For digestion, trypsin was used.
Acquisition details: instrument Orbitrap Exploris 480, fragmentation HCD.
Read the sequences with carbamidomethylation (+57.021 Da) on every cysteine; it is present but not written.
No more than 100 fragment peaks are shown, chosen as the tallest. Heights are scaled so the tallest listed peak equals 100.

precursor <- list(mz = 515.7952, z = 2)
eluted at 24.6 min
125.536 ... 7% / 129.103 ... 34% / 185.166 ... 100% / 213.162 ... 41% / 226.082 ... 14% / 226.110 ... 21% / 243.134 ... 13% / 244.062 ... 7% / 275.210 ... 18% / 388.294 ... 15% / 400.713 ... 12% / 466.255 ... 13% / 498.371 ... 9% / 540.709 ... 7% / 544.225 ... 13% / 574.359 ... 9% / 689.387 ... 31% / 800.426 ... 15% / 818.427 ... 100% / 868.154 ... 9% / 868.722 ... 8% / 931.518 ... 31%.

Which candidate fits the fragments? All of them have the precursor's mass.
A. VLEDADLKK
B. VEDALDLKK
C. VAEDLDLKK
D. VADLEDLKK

A.

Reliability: 0.99
Fragment ions: 185.166 -> a2; 818.427 -> y7; 213.162 -> b2; 129.103 -> y1-H2O; 689.387 -> y6; 931.518 -> y8; 275.210 -> y2; 388.294 -> y3; 800.426 -> y7-H2O; 243.134 -> int(LE); 466.255 -> y8(2+); 400.713 -> y7-H2O(2+); 574.359 -> y5